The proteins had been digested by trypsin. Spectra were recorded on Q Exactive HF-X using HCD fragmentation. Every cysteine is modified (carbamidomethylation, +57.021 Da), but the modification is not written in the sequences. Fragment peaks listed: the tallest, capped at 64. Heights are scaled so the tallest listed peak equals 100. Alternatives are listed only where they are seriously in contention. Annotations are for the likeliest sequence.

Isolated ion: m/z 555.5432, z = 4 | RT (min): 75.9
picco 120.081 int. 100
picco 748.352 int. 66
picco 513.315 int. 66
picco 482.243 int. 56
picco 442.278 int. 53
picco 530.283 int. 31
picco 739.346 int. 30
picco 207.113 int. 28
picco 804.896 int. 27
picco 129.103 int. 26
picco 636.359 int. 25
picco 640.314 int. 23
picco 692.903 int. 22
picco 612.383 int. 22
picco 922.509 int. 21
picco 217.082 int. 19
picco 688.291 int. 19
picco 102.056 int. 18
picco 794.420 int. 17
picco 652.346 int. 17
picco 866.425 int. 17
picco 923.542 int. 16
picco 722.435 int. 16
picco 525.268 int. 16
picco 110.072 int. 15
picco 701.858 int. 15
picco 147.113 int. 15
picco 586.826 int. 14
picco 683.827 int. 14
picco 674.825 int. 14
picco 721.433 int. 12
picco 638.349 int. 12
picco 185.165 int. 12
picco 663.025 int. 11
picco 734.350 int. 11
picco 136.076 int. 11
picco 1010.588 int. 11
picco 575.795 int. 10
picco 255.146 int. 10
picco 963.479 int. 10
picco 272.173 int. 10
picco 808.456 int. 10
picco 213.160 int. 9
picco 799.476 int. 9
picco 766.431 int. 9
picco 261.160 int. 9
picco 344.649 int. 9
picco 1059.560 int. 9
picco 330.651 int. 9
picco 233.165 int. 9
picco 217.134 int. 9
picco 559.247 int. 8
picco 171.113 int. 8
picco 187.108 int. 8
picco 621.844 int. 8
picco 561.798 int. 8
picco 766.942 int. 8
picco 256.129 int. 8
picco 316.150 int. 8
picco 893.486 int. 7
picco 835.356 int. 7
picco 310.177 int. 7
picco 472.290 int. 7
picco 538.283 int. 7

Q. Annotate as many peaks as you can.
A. 102.06: Imm-E, 110.07: Imm-H, 120.08: Imm-F, 129.10: y1-H2O, 136.08: Imm-Y, 147.11: y1, 310.18: y2, 344.65: b6++, 525.27: y4, 530.28: y9++, 559.25: b5, 586.83: y10++, 636.36: y11++, 638.35: y5, 688.29: b6, 692.90: y12++, 766.43: y13++, 808.46: y7, 835.36: b7, 922.51: y8, 1059.56: y9

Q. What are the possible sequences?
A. SDKNNEFIVIHNGIITNYK - 99%